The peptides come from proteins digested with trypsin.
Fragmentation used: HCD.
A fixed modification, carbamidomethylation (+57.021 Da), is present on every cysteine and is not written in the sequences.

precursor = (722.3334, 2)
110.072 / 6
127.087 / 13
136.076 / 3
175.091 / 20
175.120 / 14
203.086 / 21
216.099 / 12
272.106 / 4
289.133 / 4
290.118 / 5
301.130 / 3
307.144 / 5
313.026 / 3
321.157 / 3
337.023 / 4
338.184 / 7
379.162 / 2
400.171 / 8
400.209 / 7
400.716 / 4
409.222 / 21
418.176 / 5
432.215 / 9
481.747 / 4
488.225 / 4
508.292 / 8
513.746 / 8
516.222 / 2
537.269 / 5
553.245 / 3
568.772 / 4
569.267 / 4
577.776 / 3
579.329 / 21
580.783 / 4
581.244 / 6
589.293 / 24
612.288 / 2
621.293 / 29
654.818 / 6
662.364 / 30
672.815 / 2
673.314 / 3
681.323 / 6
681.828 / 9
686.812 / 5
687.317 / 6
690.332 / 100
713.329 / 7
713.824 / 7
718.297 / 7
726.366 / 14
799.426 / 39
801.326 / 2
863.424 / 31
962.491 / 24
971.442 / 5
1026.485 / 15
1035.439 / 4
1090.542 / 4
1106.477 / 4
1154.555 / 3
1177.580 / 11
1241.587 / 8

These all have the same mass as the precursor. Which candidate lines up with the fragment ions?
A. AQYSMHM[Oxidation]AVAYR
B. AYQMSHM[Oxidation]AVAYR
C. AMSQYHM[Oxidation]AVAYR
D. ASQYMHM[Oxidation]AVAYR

Option C. b and y ions matched: 13 for A, 13 for B, 22 for C and 13 for D.

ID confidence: confident
Annotation: 110.072: immonium H, 136.076: immonium Y, 175.091: a2, 175.120: y1, 203.086: b2, 216.099: internal-SQ, 272.106: b3-H2O, 290.118: b3, 301.130: internal-YH, 321.157: y2-NH3, 338.184: y2, 379.162: internal-SQY, 400.171: b4-H2O, 409.222: y3, 418.176: b4, 432.215: y7++, 481.747: y8-CH4SO++, 508.292: y4, 513.746: y8++, 516.222: internal-SQYH, 553.245: a5, 569.267: y9-NH3++, 577.776: y9++, 579.329: y5, 581.244: b5, 589.293: y10-CH4SO++, 612.288: y10-H2O++, 621.293: y10++, 654.818: y11-CH4SO++, 662.364: y6-CH4SO, 686.812: y11++, 687.317: y11++ M+1, 690.332: precursor-CH4SO++, 713.329: precursor-H2O++, 713.824: precursor-NH3++, 718.297: b6, 726.366: y6, 799.426: y7-CH4SO, 863.424: y7, 962.491: y8-CH4SO, 971.442: b9-CH4SO, 1026.485: y8, 1035.439: b9, 1090.542: y9-CH4SO, 1106.477: b10, 1154.555: y9, 1177.580: y10-CH4SO, 1241.587: y10